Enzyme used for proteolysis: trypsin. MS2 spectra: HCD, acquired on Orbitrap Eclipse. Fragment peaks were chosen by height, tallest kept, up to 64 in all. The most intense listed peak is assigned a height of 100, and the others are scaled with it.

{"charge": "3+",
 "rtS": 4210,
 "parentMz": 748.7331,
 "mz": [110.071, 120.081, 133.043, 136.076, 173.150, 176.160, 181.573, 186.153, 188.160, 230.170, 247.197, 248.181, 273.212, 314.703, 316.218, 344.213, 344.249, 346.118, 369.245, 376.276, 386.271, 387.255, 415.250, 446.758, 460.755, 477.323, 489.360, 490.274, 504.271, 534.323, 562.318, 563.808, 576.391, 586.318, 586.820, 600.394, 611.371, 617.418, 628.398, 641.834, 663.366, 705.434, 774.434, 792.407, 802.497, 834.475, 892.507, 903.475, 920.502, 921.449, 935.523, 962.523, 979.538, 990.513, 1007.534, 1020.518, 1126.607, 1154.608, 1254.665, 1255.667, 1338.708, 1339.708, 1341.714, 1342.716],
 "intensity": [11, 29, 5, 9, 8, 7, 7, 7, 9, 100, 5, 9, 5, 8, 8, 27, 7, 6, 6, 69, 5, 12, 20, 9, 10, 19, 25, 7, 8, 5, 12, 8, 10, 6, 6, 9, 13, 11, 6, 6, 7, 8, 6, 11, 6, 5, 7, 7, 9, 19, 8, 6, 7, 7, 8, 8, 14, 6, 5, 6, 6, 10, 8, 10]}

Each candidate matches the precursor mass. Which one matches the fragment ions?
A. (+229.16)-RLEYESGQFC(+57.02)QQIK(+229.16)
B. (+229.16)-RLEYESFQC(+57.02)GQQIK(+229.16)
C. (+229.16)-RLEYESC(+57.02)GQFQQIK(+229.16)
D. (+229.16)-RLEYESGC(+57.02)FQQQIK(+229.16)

B
b and y ions matched in the spectrum: 11 for A, 14 for B, 10 for C and 10 for D.

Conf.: 99%
Ions assigned: 120.081 = Imm-F; 133.043 = Imm-C(cam); 136.076 = Imm-Y; 230.170 = tag ion; 314.703 = b3++; 346.118 = int QC(+57.02)G; 376.276 = y1; 386.271 = b1; 460.755 = b5++; 489.360 = y2; 504.271 = b6++; 611.371 = b3-NH3; 617.418 = y3; 628.398 = b3; 641.834 = b8++; 774.434 = b4-NH3; 802.497 = y5; 892.507 = a5; 903.475 = b5-NH3; 920.502 = b5; 921.449 = y13-NH3++; 962.523 = y6; 979.538 = a6; 990.513 = b6-NH3; 1007.534 = b6; 1126.607 = a7; 1154.608 = b7
Probably mixed in: (+229.16)-NAFTEEVTK(+229.16), 2+, precursor 748.92. Ions: 415.250 = b2; 477.323 = y2; 562.318 = b3; 576.391 = y3; 663.366 = b4; 705.434 = y4; 792.407 = b5; 834.475 = y5; 935.523 = y6; 1020.518 = b7